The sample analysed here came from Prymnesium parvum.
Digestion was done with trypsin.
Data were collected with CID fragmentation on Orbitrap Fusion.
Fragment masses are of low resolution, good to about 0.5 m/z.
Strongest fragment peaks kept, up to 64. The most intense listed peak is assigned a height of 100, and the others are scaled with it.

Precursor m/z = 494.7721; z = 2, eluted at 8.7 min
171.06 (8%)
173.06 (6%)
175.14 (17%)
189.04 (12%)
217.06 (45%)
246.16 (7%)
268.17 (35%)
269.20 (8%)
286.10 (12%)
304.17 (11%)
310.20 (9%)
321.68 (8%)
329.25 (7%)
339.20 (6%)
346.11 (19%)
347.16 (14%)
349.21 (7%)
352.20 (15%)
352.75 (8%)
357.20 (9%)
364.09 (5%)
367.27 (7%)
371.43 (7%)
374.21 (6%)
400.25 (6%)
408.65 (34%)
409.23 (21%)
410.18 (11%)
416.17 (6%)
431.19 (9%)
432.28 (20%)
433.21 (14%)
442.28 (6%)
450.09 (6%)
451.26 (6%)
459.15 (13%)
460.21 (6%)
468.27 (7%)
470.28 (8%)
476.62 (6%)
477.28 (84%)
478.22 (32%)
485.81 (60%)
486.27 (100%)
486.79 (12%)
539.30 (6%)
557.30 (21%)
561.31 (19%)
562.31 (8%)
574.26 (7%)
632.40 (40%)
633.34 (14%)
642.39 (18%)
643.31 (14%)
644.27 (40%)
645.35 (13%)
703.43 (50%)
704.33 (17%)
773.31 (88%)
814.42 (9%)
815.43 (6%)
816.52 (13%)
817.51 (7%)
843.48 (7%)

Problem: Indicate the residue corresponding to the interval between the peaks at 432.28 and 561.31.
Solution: The peaks are 129.03 apart, matching glutamate (E) with residue mass 129.04.

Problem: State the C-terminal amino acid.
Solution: Arginine, symbol R.

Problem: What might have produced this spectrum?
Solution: ATIAAEKER (very strong)

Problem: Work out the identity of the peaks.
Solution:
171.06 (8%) unknown
173.06 (6%) b2+
175.14 (17%) y1+
189.04 (12%) unknown
217.06 (45%) unknown
246.16 (7%) unknown
268.17 (35%) b3-H2O+
269.20 (8%) unknown
286.10 (12%) b3+
304.17 (11%) y2+
310.20 (9%) unknown
321.68 (8%) unknown
329.25 (7%) a4+
339.20 (6%) b4-H2O+
346.11 (19%) unknown
347.16 (14%) unknown
349.21 (7%) unknown
352.20 (15%) y6++
352.75 (8%) unknown
357.20 (9%) b4+
364.09 (5%) unknown
367.27 (7%) unknown
371.43 (7%) unknown
374.21 (6%) unknown
400.25 (6%) unknown
408.65 (34%) y7++
409.23 (21%) unknown
410.18 (11%) unknown
416.17 (6%) unknown
431.19 (9%) unknown
432.28 (20%) y3+
433.21 (14%) unknown
442.28 (6%) unknown
450.09 (6%) unknown
451.26 (6%) unknown
459.15 (13%) unknown
460.21 (6%) unknown
468.27 (7%) unknown
470.28 (8%) unknown
476.62 (6%) unknown
477.28 (84%) unknown
478.22 (32%) unknown
485.81 (60%) unknown
486.27 (100%) precursor-H2O++
486.79 (12%) unknown
539.30 (6%) b6-H2O+
557.30 (21%) b6+
561.31 (19%) y4+
562.31 (8%) y4+ 13C
574.26 (7%) unknown
632.40 (40%) y5+
633.34 (14%) y5+ 13C
642.39 (18%) unknown
643.31 (14%) unknown
644.27 (40%) unknown
645.35 (13%) unknown
703.43 (50%) y6+
704.33 (17%) y6+ 13C
773.31 (88%) unknown
814.42 (9%) b8+
815.43 (6%) unknown
816.52 (13%) y7+
817.51 (7%) y7+ 13C
843.48 (7%) unknown

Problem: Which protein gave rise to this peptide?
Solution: Uncharacterized protein (AB1Y20_007492, A0AB34IVK8), residues 670 to 678.

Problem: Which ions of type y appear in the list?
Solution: y1, y2, y3, y4, y5, y6 and y7.